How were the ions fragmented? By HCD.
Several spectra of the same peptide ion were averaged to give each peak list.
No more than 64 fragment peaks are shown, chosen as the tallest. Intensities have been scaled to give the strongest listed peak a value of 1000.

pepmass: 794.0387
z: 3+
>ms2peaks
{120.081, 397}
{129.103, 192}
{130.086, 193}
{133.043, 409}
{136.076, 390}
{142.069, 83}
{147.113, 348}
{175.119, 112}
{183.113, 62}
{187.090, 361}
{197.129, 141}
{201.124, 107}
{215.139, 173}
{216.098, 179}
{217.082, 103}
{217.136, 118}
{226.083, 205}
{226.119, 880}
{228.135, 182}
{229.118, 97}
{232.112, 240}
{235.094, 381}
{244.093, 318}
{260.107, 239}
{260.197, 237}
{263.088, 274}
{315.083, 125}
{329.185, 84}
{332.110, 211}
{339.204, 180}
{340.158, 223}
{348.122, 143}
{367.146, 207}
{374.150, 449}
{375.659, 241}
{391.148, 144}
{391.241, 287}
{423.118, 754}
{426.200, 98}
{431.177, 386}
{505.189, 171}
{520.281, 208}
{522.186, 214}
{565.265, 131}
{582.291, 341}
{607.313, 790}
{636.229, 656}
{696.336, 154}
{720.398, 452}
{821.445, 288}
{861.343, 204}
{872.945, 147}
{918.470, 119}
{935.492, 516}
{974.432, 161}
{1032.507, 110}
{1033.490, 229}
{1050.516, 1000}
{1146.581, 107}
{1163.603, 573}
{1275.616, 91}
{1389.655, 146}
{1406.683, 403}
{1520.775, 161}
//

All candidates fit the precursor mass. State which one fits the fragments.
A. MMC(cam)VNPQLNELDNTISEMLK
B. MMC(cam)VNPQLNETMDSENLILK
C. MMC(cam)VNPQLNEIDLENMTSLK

Option A. Ion matches (b and y): 18 for A, 12 for B and 14 for C.

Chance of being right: 99%
Peak identities:
- y1, 147.113
- y2, 260.197
- y3, 391.241
- y4, 520.281
- y5, 607.313
- y6, 720.398
- y7, 821.445
- y8, 935.492
- y9, 1050.516
- y10, 1163.603
- y12, 1406.683
- y15²⁺, 872.945
- b2, 263.088
- b3, 423.118
- b4, 522.186
- b5, 636.229
- b7, 861.343
- b8, 974.432
- y1-H2O, 129.103
- y1-NH3, 130.086
- y8-NH3, 918.470
- y9-H2O, 1032.507
- y9-NH3, 1033.490
- y10-NH3, 1146.581
- y11-NH3, 1275.616
- y12-NH3, 1389.655
- a2, 235.094
- internal-IS-H2O, 183.113
- internal-TI-H2O, 197.129
- internal-IS, 201.124
- internal-TI, 215.139
- internal-NT, 216.098
- internal-SE, 217.082
- internal-NE-H2O, 226.083
- internal-PQ, 226.119
- internal-LN, 228.135
- internal-LD, 229.118
- internal-C(cam)V-CO, 232.112
- internal-NE, 244.093
- internal-C(cam)V, 260.107
- internal-NTI, 329.185
- internal-PQL, 339.204
- internal-NPQ, 340.158
- internal-SEM, 348.122
- internal-C(cam)VN, 374.150
- internal-MC(cam)V, 391.148
- internal-MC(cam)VN, 505.189
- internal-PQLNE, 582.291
- immonium C(cam), 133.043